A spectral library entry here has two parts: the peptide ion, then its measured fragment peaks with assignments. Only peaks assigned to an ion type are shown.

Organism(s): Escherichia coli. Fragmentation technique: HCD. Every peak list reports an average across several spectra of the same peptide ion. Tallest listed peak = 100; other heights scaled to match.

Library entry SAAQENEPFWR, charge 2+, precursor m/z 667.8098
[1176.545,14] y9
[1105.507,17] y8
[1088.480,20] y8-NH3
[977.448,52] y7
[959.444,9] y7-H2O
[848.405,41] y6
[831.384,6] y6-NH3
[734.363,15] y5
[716.354,7] y5-H2O
[605.320,100] y4
[588.294,22] y4-NH3
[544.252,8] y8-H2O(2+)
[508.264,12] y3
[361.199,14] y2
[344.172,16] y2-NH3
[341.150,6] b4-NH3
[258.109,10] int. QE
[245.129,9] int. PF
[240.098,8] int. QE-H2O
[230.113,20] b3
[217.134,8] int. PF-CO
[212.103,9] b3-H2O
[200.103,27] int. AQ
[175.119,65] y1
[159.092,12] W immonium
[159.077,80] b2
[158.092,10] y1-NH3
[131.082,57] a2
[120.081,41] F immonium
[112.087,8] R-NH3 immonium
[102.055,11] E immonium
[101.071,25] Q immonium
P(correct): 0.99